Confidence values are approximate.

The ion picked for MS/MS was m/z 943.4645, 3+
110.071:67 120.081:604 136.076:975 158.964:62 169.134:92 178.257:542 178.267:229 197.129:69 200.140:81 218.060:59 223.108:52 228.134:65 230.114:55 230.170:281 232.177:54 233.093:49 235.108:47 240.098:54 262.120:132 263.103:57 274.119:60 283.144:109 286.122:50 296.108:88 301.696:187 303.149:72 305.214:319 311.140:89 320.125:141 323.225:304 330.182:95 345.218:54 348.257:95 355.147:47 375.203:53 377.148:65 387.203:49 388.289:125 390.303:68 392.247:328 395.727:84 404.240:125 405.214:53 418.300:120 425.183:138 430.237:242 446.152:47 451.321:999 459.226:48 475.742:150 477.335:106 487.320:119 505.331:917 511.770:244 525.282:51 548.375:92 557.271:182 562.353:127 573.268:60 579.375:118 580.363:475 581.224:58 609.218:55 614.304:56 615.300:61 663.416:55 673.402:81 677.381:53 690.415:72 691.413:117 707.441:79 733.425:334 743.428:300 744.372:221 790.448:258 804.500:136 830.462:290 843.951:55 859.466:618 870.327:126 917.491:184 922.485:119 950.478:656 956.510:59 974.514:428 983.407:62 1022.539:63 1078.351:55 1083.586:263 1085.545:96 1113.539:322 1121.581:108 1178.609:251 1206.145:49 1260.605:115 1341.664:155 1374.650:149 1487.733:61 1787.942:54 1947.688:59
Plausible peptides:
  [TMTpro]-SLPMGC[Carbamidomethyl]YFNIYGFGSSYEK[TMTpro] | 90%
Mods: a TMTpro tag on the N-terminus, carbamidomethylation on C6 and a TMTpro tag on K19 | Chemical formula: C118[13C]14H192N24[15N]4O36S2 | Bond coverage: 17 of 18 | Organism: Mus musculus | Measured neutral mass: 2827.372 Da | Stretches of unproven order: P3-M4
Matched peaks:
mz,ion
451.321,y(1)
580.363,y(2)
743.428,y(3)
830.462,y(4)
917.491,y(5)
974.514,y(6)
1121.581,y(7)
1178.609,y(8)
1341.664,y(9)
392.247,b(1)
505.331,b(2)
733.425,b(4)
790.448,b(5)
950.478,b(6)
1113.539,b(7)
1260.605,b(8)
1374.650,b(9)
1487.733,b(10)
562.353,y(2)-18
956.510,y(6)-18
487.320,b(2)-18
477.335,a(2)
922.485,a(6)
1085.545,a(7)
200.140,int NI-28
218.060,int GC[Carbamidomethyl]
228.134,int NI
262.120,int FN
283.144,int YF-28
286.122,int PMG
311.140,int YF
375.203,int FNI
425.183,int YFN
446.152,int PMGC[Carbamidomethyl]
609.218,int PMGC[Carbamidomethyl]Y
120.081,immonium F
136.076,immonium Y
305.214,intact tag

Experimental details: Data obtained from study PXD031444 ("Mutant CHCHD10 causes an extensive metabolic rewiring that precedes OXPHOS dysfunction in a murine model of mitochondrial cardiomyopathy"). Sample source (organism): Mus musculus. Recorded for this sample: material: heart. Protein cleavage by trypsin. Run on Orbitrap Fusion Lumos, fragmented with HCD.